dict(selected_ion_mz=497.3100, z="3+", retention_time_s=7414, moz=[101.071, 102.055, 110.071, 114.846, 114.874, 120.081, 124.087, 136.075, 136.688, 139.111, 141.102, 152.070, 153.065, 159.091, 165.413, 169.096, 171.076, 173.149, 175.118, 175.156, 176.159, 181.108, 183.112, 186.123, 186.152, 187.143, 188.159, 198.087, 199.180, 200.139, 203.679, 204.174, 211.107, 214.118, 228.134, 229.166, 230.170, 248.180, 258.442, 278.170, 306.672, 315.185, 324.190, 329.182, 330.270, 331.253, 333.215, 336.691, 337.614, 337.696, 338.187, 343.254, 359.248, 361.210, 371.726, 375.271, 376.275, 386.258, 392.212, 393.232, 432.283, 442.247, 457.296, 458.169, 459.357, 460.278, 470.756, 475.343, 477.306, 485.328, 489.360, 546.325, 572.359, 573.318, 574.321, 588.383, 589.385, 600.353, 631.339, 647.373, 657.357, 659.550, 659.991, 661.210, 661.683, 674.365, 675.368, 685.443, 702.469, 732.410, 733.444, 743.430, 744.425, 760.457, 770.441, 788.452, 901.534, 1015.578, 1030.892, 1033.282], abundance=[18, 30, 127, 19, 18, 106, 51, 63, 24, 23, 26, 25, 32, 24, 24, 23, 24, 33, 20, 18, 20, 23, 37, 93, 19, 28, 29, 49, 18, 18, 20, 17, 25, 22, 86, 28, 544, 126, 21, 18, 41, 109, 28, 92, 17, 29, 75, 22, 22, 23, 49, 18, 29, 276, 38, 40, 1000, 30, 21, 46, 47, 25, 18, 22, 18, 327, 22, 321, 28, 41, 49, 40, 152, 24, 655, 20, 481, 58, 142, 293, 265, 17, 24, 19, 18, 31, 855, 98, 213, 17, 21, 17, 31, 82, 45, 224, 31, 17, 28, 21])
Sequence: (tmt)-MVNTLLNVK(tmt) [99%]
Modified residues: a TMT 6/10/11-plex tag on the N-terminus and a TMT 6/10/11-plex tag on K9; Elemental formula: C61[13C]8H122N14[15N]2O17S; Error: -1.5 ppm; Matched intensity: 72%; Backbone bonds with an ion: 8 of 8; From protein: D-aminoacyl-tRNA deacylase 2 (Dtd2, Q8BHA3); Species: Mus musculus; Measured neutral mass: 1488.908 Da
Annotated peaks: 376.275 y1, 475.343 y2, 589.385 y3, 702.469 y4, 361.210 b1, 460.278 b2, 574.321 b3, 675.368 b4, 788.452 b5, 901.534 b6, 1015.578 b7, 359.248 y1-NH3, 572.359 y3-NH3, 685.443 y4-NH3, 657.357 b4-H2O, 770.441 b5-H2O, 333.215 a1, 432.283 a2, 546.325 a3, 647.373 a4, 760.457 a5, 186.123 internal VN-CO, 200.139 internal LN-CO, 214.118 internal VN, 228.134 internal LN, 329.182 internal NTL, 230.170 intact tag

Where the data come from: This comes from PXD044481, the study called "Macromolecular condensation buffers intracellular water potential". Taxon: Mus musculus. The sample: material: primary lung fibroblasts; tmt channels: control, hypoosmotic, hyperosmotic, low temperature, high temperature (duplicates) mixed in one run. Cleaved with trypsin. How were the spectra acquired? On Q Exactive, using HCD.